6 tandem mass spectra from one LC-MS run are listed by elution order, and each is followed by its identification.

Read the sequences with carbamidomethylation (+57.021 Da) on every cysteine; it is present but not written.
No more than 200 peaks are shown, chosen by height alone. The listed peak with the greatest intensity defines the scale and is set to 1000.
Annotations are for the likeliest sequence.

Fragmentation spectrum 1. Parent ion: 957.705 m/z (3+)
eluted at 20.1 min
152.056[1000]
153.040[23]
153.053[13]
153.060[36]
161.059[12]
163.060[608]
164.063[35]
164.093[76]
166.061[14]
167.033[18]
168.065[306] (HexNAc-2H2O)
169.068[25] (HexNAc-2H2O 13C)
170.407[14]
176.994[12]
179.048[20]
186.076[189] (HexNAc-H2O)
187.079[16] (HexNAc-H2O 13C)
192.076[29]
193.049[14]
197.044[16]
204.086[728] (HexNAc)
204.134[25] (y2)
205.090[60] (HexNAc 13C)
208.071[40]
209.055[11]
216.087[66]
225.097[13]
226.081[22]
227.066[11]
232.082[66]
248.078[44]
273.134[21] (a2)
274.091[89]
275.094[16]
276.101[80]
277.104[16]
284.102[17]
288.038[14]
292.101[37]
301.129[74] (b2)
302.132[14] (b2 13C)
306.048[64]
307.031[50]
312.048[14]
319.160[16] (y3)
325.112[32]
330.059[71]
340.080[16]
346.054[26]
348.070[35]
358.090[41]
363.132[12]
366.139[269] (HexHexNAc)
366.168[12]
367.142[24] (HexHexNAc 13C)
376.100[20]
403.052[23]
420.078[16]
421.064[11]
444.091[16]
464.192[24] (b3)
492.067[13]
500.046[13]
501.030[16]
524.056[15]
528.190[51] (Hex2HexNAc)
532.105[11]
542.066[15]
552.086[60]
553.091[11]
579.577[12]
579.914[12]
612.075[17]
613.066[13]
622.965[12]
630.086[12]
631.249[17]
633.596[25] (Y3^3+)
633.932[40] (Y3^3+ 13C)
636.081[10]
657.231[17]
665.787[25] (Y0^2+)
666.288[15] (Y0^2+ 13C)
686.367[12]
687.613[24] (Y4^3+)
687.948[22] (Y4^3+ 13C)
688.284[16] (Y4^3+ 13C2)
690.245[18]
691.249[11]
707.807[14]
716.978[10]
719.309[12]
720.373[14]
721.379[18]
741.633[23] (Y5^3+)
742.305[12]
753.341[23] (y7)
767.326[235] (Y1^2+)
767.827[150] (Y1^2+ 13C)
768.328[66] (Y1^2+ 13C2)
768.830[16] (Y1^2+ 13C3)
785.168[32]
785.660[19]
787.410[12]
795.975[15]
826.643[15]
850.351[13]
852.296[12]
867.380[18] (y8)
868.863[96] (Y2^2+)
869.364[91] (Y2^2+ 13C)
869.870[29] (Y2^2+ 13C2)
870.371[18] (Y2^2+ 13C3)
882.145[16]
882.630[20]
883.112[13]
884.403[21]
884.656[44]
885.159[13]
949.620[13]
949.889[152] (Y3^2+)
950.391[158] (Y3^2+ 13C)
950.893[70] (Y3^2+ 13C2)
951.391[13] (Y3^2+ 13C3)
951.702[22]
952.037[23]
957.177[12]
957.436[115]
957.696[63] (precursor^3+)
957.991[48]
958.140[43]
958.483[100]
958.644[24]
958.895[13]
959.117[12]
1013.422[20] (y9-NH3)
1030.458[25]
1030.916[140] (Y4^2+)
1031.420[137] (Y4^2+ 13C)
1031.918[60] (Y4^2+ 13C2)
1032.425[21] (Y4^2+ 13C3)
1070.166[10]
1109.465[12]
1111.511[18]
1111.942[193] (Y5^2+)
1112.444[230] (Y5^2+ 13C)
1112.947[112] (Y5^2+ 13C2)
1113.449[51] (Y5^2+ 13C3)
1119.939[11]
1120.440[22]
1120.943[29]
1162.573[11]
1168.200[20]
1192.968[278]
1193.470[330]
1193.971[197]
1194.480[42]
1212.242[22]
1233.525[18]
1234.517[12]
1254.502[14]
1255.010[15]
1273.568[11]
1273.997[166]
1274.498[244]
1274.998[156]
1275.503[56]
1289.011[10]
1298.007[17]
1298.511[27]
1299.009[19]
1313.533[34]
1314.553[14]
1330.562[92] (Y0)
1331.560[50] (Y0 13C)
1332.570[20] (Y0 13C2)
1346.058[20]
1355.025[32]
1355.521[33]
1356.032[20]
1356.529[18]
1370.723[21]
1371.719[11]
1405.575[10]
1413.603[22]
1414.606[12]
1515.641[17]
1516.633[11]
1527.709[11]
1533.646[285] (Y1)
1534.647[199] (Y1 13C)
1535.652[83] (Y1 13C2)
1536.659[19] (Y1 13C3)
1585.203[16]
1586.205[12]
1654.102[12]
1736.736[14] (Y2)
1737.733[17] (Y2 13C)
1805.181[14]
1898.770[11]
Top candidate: YHYNGTFEDGK carrying about 1541 Da of N-glycan of unsettled composition 90%
Measured neutral mass: 2870.093 Da

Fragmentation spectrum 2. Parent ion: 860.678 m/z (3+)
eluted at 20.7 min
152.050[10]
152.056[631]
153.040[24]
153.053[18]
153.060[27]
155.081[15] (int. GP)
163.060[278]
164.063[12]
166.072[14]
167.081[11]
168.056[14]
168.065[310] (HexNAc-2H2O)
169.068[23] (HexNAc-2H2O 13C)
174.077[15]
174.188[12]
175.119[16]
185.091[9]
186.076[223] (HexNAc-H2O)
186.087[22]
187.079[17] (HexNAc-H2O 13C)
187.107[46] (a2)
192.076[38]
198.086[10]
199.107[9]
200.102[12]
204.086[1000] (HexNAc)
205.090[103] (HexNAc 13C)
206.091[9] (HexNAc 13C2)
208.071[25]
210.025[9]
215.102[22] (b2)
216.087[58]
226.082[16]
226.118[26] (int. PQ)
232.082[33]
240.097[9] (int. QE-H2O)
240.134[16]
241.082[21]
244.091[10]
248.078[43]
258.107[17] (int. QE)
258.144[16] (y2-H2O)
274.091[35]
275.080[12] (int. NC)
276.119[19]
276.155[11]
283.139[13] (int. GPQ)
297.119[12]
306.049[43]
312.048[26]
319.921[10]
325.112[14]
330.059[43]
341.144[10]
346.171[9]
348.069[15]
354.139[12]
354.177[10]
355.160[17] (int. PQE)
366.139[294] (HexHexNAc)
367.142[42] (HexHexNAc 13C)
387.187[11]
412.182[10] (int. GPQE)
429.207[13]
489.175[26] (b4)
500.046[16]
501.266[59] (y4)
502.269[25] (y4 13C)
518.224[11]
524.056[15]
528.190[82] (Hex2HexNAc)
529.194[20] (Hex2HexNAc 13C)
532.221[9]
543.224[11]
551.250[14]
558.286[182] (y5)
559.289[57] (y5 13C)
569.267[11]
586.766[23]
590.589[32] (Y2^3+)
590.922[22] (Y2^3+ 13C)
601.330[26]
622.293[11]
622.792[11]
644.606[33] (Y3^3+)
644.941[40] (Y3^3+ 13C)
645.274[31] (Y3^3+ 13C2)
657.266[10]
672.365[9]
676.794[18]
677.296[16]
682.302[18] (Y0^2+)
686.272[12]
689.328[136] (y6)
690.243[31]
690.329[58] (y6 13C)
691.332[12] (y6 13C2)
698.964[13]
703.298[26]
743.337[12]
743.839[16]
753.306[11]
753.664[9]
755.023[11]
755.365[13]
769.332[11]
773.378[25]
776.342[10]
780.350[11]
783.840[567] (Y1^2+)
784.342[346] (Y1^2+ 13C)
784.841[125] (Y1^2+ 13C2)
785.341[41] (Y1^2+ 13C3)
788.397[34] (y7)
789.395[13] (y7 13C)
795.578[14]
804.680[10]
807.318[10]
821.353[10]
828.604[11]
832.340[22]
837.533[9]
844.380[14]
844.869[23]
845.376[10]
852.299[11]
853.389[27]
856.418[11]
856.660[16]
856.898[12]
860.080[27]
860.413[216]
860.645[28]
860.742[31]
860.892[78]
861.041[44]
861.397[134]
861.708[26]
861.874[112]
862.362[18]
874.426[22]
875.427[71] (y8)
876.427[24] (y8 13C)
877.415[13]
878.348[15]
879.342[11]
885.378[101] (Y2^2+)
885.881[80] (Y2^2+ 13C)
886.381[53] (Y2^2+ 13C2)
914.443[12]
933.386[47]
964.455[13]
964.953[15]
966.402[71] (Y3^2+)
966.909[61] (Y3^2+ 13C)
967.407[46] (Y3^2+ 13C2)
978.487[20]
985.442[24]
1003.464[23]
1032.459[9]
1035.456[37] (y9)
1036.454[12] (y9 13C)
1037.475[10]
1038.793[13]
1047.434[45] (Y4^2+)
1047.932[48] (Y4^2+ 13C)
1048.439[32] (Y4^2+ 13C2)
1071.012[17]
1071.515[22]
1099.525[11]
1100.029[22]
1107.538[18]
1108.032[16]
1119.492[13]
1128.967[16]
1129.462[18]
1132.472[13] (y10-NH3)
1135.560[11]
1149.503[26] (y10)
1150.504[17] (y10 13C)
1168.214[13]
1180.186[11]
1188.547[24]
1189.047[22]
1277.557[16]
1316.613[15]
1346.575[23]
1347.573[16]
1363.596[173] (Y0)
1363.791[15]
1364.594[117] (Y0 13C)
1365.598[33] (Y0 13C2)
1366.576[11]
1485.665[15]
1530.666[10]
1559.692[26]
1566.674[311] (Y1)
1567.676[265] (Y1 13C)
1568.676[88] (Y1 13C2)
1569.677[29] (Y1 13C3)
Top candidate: DVN[Glycan:HexNAc2Hex5]CSVMGPQEK 90%
Formula: C100H166N18O56S2; Matched intensity: 62%; Measured neutral mass: 2579.012 Da; Residues whose order the peaks leave open: D1-V2, P9-K12

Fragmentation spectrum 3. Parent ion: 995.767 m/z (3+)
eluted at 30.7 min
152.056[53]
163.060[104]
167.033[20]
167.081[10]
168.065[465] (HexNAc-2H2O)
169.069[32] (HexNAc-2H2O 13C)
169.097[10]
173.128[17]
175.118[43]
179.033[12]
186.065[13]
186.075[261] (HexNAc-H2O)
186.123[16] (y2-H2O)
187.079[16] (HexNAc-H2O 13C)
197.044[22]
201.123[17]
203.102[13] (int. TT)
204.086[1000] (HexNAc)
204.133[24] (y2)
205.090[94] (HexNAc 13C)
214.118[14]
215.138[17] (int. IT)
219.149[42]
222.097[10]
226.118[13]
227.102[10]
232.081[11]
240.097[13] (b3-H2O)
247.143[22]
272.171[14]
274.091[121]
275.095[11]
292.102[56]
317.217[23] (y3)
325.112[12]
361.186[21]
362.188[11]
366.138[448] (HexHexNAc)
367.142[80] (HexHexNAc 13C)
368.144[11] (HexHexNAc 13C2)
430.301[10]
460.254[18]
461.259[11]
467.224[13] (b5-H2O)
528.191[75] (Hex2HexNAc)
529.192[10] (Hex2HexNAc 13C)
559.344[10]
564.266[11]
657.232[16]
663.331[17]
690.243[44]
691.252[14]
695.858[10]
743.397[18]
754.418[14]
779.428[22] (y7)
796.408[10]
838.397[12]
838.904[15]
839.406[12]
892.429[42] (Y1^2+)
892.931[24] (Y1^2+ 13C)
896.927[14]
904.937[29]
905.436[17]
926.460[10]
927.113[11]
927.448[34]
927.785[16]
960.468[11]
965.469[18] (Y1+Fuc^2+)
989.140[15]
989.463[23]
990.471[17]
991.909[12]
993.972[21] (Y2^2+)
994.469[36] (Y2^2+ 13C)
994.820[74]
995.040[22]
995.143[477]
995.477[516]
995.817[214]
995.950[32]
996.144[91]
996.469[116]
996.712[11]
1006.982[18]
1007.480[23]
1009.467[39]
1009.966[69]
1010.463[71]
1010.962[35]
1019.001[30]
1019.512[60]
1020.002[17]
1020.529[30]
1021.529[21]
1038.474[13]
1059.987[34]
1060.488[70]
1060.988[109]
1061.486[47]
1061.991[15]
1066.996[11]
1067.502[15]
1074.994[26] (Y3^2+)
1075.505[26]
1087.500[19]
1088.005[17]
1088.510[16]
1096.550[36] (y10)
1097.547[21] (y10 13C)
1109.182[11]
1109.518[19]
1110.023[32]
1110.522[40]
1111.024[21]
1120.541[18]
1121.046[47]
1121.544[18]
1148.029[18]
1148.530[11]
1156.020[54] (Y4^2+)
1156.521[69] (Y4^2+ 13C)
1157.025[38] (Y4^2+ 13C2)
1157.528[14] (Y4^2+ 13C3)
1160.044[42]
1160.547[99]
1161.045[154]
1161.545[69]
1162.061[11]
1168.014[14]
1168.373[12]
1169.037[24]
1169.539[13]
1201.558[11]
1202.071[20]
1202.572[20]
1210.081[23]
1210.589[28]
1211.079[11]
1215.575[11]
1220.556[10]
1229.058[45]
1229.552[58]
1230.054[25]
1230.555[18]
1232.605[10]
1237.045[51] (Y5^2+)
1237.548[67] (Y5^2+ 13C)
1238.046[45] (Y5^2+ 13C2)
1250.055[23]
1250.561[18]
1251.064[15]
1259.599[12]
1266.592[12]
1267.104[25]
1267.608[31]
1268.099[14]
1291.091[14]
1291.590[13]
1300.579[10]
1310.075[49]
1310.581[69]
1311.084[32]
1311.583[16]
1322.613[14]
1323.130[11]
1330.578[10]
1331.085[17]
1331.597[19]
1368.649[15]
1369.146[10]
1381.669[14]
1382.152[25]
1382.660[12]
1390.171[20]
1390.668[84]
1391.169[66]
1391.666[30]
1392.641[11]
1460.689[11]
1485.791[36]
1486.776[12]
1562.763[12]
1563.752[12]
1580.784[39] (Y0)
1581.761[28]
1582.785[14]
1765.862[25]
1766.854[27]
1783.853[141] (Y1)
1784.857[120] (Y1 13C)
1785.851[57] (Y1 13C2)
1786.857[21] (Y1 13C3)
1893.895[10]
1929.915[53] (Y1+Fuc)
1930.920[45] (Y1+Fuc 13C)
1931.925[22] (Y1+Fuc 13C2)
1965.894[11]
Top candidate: EAGNITTDGYEILGK, glycosylated (about 1404 Da of glycan, composition uncertain), taking the precursor as the M+1 isotope peak 90%
Measured neutral mass: 2984.279 Da

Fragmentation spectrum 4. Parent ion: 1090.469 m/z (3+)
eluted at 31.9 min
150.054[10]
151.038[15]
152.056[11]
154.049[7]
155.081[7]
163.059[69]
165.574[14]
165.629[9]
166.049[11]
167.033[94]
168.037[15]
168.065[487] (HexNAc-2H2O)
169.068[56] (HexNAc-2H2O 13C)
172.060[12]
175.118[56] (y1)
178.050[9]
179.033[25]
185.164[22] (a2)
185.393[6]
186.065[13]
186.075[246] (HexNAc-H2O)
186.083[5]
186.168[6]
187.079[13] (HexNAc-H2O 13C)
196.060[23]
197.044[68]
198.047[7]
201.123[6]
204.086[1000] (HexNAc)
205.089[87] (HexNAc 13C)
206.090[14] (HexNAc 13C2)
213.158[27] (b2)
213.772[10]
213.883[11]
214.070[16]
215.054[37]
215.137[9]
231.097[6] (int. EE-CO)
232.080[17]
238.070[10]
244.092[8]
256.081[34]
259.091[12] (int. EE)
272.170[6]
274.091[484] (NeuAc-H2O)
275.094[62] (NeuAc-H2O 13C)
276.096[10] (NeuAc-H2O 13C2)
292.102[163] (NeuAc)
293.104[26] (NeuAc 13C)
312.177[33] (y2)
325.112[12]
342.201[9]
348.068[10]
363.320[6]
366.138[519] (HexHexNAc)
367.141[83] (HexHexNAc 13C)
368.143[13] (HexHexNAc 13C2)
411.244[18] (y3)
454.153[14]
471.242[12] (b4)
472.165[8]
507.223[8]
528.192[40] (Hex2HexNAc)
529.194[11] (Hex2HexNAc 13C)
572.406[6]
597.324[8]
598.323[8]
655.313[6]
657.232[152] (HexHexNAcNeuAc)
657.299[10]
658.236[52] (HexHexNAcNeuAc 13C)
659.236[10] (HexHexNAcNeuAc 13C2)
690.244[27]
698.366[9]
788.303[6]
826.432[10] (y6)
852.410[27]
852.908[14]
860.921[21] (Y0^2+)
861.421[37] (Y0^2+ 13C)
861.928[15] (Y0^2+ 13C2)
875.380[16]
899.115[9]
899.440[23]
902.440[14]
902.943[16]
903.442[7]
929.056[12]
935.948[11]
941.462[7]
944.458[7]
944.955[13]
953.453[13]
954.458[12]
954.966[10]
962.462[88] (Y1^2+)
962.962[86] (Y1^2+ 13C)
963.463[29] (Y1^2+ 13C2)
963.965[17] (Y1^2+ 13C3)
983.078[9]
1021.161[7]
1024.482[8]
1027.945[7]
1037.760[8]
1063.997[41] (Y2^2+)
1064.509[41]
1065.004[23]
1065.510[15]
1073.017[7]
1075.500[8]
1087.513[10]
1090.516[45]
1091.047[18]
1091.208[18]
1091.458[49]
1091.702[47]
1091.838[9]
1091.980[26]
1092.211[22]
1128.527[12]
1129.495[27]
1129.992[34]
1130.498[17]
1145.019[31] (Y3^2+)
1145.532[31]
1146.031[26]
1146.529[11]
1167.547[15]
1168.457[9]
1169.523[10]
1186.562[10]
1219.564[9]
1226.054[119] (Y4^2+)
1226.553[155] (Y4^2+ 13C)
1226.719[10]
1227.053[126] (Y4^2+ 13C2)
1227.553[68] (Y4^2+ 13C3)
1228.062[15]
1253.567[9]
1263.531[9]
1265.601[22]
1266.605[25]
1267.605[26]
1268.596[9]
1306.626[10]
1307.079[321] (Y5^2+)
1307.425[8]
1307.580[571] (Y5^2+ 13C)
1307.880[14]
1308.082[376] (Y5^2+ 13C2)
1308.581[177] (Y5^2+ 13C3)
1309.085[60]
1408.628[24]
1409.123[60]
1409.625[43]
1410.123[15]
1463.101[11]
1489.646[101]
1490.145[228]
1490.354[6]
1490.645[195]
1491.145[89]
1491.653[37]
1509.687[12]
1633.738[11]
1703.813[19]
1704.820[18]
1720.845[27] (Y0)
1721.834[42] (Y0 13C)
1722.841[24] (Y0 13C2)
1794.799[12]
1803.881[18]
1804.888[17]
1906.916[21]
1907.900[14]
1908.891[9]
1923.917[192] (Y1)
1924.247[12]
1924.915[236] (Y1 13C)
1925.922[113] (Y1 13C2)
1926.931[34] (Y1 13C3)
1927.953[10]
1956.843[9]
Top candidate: VIEEFYN[Glycan:HexNAc3Hex4NeuAc1]QTWVHR 90%
Formula: C139H209N25O65; Matched intensity: 71%; Measured neutral mass: 3268.385 Da; Residues whose order the peaks leave open: V1-I2, F5-N7, Q8-W10

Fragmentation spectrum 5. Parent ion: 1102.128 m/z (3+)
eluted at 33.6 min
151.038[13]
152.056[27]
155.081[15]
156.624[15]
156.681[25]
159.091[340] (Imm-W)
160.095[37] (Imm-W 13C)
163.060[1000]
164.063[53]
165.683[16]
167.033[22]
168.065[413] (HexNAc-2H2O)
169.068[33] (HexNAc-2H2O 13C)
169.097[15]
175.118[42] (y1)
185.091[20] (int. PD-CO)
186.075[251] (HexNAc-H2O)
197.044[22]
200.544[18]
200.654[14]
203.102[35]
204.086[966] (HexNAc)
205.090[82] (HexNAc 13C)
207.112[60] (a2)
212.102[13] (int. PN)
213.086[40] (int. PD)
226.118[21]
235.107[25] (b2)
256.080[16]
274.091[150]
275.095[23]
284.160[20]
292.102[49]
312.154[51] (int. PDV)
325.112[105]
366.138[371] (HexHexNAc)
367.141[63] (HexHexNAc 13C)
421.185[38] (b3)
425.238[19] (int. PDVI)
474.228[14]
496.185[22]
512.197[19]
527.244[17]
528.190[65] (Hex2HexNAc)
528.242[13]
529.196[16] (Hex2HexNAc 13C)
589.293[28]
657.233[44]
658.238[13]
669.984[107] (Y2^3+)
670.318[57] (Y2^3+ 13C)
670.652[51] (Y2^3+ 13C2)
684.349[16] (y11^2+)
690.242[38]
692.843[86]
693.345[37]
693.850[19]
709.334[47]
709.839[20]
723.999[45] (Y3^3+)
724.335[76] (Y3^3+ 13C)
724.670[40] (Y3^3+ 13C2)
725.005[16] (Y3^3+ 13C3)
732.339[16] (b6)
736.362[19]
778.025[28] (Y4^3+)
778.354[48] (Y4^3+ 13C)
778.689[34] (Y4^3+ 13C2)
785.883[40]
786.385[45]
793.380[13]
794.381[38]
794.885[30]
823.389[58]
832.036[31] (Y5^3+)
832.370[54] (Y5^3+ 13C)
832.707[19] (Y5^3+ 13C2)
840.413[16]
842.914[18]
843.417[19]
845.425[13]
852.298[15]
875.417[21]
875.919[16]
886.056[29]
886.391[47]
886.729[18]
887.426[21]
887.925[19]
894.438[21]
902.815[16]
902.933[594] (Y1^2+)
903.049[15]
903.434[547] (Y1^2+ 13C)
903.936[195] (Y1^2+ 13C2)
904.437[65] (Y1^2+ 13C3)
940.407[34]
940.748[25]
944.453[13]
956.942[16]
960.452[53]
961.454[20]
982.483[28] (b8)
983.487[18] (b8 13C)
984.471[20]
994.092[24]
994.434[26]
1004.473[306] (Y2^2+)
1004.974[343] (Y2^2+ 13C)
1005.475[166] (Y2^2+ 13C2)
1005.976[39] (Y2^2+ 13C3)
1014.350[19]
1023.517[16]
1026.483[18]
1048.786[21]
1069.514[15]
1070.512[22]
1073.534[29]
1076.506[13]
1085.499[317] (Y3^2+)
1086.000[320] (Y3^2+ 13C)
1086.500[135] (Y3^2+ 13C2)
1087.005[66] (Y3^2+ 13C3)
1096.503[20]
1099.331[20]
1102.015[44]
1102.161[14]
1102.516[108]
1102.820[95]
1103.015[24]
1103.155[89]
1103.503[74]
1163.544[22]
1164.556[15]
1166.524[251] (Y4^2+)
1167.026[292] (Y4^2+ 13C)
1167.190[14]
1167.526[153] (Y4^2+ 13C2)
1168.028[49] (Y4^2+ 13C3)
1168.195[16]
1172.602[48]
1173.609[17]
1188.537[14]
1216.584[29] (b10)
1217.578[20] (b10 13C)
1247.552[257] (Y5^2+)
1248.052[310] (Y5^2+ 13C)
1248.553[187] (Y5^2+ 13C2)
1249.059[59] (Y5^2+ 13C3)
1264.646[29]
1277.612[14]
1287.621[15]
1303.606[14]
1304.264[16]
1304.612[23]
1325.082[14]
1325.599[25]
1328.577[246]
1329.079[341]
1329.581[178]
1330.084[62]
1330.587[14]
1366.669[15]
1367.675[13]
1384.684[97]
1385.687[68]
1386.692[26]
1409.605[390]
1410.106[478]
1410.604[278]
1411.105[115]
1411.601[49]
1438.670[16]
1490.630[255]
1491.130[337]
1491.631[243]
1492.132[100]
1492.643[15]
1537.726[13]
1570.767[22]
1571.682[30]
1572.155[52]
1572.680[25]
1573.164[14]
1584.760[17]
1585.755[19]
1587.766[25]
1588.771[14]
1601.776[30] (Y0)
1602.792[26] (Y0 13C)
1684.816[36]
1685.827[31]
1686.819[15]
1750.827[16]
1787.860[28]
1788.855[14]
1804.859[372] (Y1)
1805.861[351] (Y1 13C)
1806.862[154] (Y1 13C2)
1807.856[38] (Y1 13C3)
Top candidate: AYWPDVIHSFPNR with an N-glycan of about 1703 Da, composition not settled 90%
Measured neutral mass: 3303.362 Da

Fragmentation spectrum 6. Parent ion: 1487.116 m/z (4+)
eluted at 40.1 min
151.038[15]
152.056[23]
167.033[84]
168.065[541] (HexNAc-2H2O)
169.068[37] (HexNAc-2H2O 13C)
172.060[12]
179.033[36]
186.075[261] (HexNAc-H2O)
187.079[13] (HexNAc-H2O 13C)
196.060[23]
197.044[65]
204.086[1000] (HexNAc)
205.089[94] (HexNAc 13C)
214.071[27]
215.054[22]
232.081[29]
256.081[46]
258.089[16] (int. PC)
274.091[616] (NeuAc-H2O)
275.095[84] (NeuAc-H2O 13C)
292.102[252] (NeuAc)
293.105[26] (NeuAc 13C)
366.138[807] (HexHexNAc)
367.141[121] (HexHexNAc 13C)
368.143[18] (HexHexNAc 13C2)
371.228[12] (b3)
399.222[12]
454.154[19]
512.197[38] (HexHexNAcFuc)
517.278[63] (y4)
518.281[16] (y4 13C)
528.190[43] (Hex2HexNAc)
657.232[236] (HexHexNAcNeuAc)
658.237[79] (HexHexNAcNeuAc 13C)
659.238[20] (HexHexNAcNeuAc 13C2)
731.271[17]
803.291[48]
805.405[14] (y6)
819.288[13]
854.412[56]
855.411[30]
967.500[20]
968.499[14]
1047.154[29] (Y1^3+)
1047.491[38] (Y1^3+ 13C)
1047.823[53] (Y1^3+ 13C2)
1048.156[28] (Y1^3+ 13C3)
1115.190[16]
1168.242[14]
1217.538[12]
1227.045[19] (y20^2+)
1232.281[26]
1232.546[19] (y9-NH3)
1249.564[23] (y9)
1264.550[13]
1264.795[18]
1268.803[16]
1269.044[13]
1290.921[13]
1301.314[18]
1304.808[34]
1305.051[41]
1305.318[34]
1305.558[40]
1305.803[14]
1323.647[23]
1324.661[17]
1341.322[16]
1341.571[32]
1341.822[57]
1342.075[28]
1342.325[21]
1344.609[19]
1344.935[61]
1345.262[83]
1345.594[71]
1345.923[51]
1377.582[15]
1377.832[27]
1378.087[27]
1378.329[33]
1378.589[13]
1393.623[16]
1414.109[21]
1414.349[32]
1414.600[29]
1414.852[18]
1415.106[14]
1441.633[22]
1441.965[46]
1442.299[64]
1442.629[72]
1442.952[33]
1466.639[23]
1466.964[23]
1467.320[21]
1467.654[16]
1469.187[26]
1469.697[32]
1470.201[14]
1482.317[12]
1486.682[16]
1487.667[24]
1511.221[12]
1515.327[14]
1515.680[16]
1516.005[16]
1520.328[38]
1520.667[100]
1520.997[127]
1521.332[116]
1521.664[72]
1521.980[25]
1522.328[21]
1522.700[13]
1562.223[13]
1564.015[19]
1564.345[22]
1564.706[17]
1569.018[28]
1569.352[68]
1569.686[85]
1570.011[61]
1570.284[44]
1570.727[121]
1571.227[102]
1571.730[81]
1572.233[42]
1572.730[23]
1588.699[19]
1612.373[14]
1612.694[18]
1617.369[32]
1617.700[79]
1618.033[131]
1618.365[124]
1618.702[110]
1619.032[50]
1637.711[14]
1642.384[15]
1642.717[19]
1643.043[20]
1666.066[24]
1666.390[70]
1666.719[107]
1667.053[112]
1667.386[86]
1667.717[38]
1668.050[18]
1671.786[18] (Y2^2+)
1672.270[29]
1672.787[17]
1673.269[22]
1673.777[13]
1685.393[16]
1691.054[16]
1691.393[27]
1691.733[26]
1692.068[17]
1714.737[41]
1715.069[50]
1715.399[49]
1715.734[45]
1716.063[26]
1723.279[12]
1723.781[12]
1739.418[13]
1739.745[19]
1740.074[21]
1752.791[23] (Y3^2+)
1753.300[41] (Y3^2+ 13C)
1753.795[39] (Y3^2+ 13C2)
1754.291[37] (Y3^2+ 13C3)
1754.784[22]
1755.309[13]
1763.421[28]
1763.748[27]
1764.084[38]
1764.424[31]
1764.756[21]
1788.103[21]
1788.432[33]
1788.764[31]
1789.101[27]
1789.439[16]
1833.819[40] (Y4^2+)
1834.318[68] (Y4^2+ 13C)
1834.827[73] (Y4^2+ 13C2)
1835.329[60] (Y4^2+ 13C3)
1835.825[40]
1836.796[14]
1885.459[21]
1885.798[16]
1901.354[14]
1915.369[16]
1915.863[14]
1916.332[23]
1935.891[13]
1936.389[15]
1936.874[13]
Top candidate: LKELPGVCN[Glycan:HexNAc5Hex6Fuc1NeuAc3]ETMMALWEECKPCLK at M+2 90%
Formula: C241H392N40O121S5; Matched intensity: 48%; Measured neutral mass: 5944.435 Da (M+2 peak); Residues whose order the peaks leave open: L1-E3, P5-L15, W16-E18, C19-K20, P21-K24

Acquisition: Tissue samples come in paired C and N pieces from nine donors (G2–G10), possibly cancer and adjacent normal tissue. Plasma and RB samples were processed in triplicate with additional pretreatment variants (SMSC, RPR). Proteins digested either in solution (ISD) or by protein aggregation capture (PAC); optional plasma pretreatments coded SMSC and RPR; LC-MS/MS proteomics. Cleavage enzyme: trypsin. Fragmentation: HCD.